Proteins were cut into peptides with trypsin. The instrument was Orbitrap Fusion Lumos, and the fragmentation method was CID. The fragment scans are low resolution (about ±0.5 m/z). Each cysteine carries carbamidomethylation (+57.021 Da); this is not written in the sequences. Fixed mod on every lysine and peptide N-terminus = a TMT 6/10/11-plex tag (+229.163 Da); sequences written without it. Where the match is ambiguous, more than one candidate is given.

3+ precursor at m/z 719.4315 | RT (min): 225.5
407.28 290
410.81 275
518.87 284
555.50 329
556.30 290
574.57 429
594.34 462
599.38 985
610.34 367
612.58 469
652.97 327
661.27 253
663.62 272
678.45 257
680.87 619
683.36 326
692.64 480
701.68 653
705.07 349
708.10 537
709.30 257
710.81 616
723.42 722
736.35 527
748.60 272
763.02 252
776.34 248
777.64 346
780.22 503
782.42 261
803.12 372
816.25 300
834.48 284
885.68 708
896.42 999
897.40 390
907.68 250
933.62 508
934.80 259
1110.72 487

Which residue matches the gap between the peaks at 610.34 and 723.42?
The spacing of 113.08 matches leucine or isoleucine (L/I), whose residue mass is 113.08.

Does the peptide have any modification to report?
No.

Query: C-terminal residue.
Arginine (R)

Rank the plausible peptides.
#1 LGPILPIITLCHPDVIR (prob. 0.99)

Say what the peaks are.
y5 (599.38); y6 (736.35); y7 (896.42); y10^2 (612.58); y16^2 (907.68); b4 (610.34); b5 (723.42); b6^2 (410.81); b7 (933.62); b9^2 (574.57); b11^2 (710.81); b14^2 (885.68); y7 isotope (897.40); b7 isotope (934.80)

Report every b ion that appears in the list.
b4, b5, b6, b7, b9, b11 and b14.